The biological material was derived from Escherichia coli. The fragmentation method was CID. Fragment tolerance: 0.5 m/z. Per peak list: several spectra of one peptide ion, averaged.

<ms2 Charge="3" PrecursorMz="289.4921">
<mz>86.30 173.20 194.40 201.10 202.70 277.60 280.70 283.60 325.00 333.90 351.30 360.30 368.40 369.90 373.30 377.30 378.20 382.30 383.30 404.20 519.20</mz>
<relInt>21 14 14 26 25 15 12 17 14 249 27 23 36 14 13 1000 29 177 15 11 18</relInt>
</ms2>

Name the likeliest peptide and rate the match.
LSFDKEK (secure)

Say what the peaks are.
377.30  y(6)²⁺
333.90  y(5)²⁺
201.10  b(2)
202.70  y(3)²⁺